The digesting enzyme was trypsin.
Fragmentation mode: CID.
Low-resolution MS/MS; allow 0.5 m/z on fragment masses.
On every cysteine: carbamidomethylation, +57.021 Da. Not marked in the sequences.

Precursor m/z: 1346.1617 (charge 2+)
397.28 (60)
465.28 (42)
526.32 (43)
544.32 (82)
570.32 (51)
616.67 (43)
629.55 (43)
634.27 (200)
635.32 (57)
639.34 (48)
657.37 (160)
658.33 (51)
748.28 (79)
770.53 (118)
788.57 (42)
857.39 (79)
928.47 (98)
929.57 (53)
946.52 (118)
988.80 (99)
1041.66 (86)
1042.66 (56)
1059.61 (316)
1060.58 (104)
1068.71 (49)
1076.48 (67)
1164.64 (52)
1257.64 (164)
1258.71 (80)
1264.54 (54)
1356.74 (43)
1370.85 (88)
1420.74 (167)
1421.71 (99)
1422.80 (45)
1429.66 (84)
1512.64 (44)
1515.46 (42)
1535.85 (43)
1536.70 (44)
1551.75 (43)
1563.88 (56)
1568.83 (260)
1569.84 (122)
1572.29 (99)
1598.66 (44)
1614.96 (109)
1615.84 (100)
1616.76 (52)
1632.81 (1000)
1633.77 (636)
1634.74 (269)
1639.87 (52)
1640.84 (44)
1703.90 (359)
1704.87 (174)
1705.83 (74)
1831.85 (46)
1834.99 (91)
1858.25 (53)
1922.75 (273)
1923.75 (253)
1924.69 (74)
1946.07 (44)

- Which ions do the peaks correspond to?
  b4 at 397.28 | a6 at 629.55 | y6 at 634.27 | y6 iso1 at 635.32 | b6-H2O at 639.34 | b6 at 657.37 | b6 iso1 at 658.33 | y7 at 748.28 | b7 at 770.53 | b10-H2O at 1041.66 | b10-H2O iso1 at 1042.66 | b10 at 1059.61 | b10 iso1 at 1060.58 | y10 at 1076.48 | y12 at 1264.54 | b13 at 1370.85 | y14 at 1420.74 | y14 iso1 at 1421.71 | y15 at 1535.85 | y15 iso1 at 1536.70 | y16 at 1632.81 | y16 iso1 at 1633.77 | y17 at 1703.90 | y17 iso1 at 1704.87 | y18 at 1834.99

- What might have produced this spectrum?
  LPGELFISMAPDVGTSTNLNPAM[Oxidation]DGK
Est. probability: 98%

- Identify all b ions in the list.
  b4, b6, b7, b10 and b13.

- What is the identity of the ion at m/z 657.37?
  The peak at m/z 657.37 is assigned to b6, which represents the first 6 residues (LPGELF), charge 1+.

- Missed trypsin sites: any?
  No site was missed.

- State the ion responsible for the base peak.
  Ion y16 is the peak at m/z 1632.81: the last 16 residues (PDVGTSTNLNPAMDGK), charge 1+.